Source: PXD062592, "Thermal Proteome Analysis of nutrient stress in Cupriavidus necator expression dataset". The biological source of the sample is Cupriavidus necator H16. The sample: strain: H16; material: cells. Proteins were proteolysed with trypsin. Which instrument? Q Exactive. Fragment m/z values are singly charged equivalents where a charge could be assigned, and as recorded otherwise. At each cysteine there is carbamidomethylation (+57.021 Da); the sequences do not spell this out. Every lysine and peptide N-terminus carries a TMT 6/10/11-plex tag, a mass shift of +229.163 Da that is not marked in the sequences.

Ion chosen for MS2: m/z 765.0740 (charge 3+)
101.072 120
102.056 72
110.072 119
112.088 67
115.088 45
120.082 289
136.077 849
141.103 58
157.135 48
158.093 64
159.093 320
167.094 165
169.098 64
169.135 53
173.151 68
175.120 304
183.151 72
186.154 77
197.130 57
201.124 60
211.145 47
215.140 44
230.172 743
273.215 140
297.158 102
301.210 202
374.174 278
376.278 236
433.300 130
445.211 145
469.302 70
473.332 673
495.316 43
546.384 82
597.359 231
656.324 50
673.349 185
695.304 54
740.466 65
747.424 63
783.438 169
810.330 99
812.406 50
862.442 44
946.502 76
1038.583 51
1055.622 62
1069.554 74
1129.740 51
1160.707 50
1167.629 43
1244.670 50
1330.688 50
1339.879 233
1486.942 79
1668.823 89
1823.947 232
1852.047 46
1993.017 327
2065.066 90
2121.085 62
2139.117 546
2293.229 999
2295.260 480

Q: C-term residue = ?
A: The residue is arginine (R).

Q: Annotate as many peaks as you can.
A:
* 175.120 = y1 +R
* 673.349 = y5
* 1055.622 = y8 +LLR
* 1993.017 = y15
* 301.210 = b1 +A
* 469.302 = b3 +PA
* 597.359 = b4 +Q
* 783.438 = b5 +W
* 946.502 = b6 +Y
* 158.093 = y1-NH3
* 656.324 = y5-NH3
* 1038.583 = y8-NH3
* 1167.629 = y9-NH3
* 1330.688 = y10-NH3
* 273.215 = a1
* 2293.229 = p
* 297.158 = internal PAQ
* 101.072 = Q immonium
* 102.056 = E immonium
* 112.088 = R-NH3 immonium
* 136.077 = Y immonium
* 159.093 = W immonium
* 230.172 = whole tag

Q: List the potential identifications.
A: APAQWYYELLRPLCQR (confident)